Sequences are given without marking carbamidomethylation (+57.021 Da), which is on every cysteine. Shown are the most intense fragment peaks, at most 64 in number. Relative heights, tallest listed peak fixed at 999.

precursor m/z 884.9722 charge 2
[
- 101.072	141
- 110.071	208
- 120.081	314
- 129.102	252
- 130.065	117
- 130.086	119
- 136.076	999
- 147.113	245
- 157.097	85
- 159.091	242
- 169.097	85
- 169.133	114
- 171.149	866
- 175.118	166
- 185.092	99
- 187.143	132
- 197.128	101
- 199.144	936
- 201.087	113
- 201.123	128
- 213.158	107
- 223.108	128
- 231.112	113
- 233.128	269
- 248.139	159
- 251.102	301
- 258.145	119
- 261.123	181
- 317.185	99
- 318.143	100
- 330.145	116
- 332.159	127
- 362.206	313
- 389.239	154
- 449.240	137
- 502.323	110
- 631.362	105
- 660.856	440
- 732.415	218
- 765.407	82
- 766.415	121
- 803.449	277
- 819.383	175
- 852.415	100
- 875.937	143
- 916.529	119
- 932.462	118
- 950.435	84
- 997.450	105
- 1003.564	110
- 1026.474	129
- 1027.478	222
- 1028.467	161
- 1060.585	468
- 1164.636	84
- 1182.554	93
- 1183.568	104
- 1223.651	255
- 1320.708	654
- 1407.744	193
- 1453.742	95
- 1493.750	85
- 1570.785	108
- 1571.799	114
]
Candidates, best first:
- VVYSPYGSLATEILQ(+0.98)K (confidence 0.98)
PTMs: deamidation on Q15 | Calculated mass: 1767.9295 Da | Precursor error: +0.2 ppm | Matched intensity: 66% | Bond coverage: 13 of 15 | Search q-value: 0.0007 | Observed mass: 1767.930 Da
Annotated peaks: y1-H2O = 129.102, y1-NH3 = 130.086, imm. Y = 136.076, y1 = 147.113, internal-SP-CO = 157.097, a2 = 171.149, internal-SP = 185.092, b2 = 199.144, internal-SL = 201.123, internal-YS-CO = 223.108, internal-PY-CO = 233.128, internal-YS = 251.102, y2-H2O = 258.145, internal-PY = 261.123, internal-PYG = 318.143, b3 = 362.206, y3 = 389.239, b4 = 449.240, y4 = 502.323, y5 = 631.362, y12++ = 660.856, y6 = 732.415, y7 = 803.449, y8 = 916.529, y9 = 1003.564, y10 = 1060.585, y11 = 1223.651, y12 = 1320.708, y13 = 1407.744, y14 = 1570.785, y14 iso1 = 1571.799

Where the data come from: Source organism: Mus musculus. The sample: genotype: wild type; material: intestine; extract: integral membrane fraction (carbonate-extracted); time: adult. For digestion, trypsin was used.